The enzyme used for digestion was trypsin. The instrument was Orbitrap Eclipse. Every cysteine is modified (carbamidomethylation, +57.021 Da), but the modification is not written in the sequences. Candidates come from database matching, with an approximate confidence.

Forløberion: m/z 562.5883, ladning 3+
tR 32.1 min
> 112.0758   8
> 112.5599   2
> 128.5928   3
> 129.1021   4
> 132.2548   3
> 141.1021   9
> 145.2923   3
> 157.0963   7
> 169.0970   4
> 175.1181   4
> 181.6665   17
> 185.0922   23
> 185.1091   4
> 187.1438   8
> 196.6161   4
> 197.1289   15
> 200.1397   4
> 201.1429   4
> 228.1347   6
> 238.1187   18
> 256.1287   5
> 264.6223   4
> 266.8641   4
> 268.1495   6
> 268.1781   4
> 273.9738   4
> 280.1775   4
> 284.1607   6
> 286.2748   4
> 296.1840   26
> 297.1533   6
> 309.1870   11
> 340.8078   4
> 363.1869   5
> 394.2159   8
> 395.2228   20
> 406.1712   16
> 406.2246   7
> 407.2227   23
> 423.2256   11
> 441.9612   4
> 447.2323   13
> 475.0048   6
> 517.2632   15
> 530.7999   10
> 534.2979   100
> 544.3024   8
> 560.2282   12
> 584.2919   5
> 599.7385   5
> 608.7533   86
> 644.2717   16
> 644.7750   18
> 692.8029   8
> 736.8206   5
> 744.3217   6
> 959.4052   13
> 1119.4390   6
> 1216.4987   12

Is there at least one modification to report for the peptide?
No, nothing to report.

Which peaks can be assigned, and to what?
175.1181 y_1, 447.2323 y_5, 584.2919 y_6, 744.3217 y_7, 959.4052 y_9, 1119.4390 y_10, 560.2282 y_10^2, 1216.4987 y_11, 608.7533 y_11^2, 644.2717 y_12^2, 692.8029 y_13^2, 197.1289 b_2-H2O, 284.1607 b_3-H2O, 187.1438 a_2, 238.1187 int. SPA-H2O, 256.1287 int. SPA, 644.7750 y_12^2 iso1

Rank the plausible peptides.
LTSPAPCTNCHGSGAR, 99%